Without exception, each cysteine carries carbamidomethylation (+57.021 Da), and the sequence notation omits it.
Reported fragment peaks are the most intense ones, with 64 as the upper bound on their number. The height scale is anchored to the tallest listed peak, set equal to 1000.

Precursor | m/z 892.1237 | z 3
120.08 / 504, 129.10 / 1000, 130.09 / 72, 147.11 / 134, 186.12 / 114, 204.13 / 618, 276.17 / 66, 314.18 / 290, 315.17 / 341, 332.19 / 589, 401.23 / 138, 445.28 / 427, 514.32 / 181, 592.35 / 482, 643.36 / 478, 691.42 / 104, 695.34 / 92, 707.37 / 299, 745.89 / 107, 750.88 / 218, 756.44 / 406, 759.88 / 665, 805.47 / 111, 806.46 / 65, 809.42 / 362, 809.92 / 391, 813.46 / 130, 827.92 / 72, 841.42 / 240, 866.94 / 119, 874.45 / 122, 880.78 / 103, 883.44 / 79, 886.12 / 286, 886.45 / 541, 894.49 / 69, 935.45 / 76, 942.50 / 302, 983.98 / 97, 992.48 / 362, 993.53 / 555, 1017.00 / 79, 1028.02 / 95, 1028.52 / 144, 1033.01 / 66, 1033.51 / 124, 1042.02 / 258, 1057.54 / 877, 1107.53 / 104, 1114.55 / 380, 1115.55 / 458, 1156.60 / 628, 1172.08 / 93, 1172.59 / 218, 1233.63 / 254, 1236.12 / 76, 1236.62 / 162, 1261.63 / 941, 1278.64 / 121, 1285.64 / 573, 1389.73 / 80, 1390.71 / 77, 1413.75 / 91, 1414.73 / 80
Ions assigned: 147.11 (y1) | 204.13 (y2) | 332.19 (y3) | 445.28 (y4) | 592.35 (y5) | 691.42 (y6) | 805.47 (y7) | 993.53 (y9) | 1156.60 (y10) | 1285.64 (y11) | 1413.75 (y12) | 707.37 (y12²⁺) | 809.42 (y14²⁺) | 866.94 (y15²⁺) | 401.23 (b3) | 514.32 (b4) | 643.36 (b5) | 756.44 (b6) | 813.46 (b7) | 942.50 (b8) | 1057.54 (b9) | 1114.55 (b10) | 1261.63 (b11) | 1389.73 (b12) | 759.88 (b13²⁺) | 841.42 (b14²⁺) | 935.45 (b16²⁺) | 992.48 (b17²⁺) | 1042.02 (b18²⁺) | 1115.55 (b19²⁺) | 1172.08 (b20²⁺) | 1236.12 (b21²⁺) | 129.10 (y1-H2O) | 130.09 (y1-NH3) | 186.12 (y2-H2O) | 314.18 (y3-H2O) | 315.17 (y3-NH3) | 750.88 (b13-H2O²⁺) | 883.44 (b15-NH3²⁺) | 983.98 (b17-NH3²⁺) | 1033.01 (b18-H2O²⁺) | 1033.51 (b18-NH3²⁺) | 1233.63 (a11) | 886.12 (p-H2O³⁺) | 886.45 (p-NH3³⁺) | 276.17 (internal FK) | 120.08 (F immonium) | 809.92 (y14²⁺ isotope) | 1172.59 (b20²⁺ isotope) | 1236.62 (b21²⁺ isotope)
Peptide candidates: {"RMILELGEDGFKEYTSNVFLQGK": "99%"}
Modified residues: none
Theoretical neutral mass: 2673.3472 Da
Precursor mass error: +0.8 ppm
Share of listed intensity explained: 92%
From protein: Mitochondrial genome maintenance exonuclease 1 (MGME1, Q9BQP7)
Position in protein: 155-177
Measured neutral mass: 2673.349 Da
Order not fixed by the main ion series: R1-I3, T15-S16

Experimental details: The biological material was derived from Homo sapiens. Tandem mass spectra were obtained by HCD.